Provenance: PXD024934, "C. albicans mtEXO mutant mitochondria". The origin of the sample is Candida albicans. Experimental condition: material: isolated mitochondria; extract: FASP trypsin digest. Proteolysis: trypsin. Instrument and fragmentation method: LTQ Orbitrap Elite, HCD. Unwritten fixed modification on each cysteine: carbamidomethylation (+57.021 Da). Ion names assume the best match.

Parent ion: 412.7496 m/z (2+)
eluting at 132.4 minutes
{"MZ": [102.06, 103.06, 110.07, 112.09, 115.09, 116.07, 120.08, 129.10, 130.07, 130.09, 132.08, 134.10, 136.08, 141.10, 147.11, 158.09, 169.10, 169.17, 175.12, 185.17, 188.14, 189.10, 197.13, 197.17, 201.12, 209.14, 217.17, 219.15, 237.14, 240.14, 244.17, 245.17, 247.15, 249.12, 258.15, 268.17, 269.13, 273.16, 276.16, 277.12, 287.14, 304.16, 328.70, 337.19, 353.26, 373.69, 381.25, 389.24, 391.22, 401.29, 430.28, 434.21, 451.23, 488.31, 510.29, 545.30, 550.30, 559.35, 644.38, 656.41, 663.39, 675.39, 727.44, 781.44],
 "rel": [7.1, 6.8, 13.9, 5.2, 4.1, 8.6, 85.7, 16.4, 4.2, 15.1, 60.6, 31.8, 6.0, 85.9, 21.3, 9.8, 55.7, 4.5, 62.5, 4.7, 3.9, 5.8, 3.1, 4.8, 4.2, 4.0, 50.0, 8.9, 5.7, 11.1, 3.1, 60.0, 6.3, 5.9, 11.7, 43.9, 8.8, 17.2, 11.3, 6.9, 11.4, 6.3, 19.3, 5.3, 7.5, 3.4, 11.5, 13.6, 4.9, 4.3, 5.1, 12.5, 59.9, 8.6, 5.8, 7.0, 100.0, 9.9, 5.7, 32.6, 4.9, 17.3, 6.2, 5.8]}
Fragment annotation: E immonium (102.06) | y1-H2O (129.10) | y1-NH3 (130.09) | a2 (141.10) | y1 (147.11) | b2 (169.10) | int. APA (240.14) | y2-H2O (258.15) | int. PAV (268.17) | y2 (276.16) | y6 2+ (328.70) | b4 (337.19) | int. PAVI (381.25) | y3 (389.24) | y4 (488.31) | int. PAVIE (510.29) | y5 (559.35) | y6 (656.41) | y7 (727.44)
Likeliest peptide: PAPAVIEK
Match confidence: 0.99
Close rivals: none
Mods: none
Calculated monoisotopic mass: 823.4804 Da
Precursor mass error: +5.2 ppm
Cleavages seen: 7 of 7
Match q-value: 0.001
Peptide ends: one end was not made by the enzyme
Residues whose order the peaks leave open: none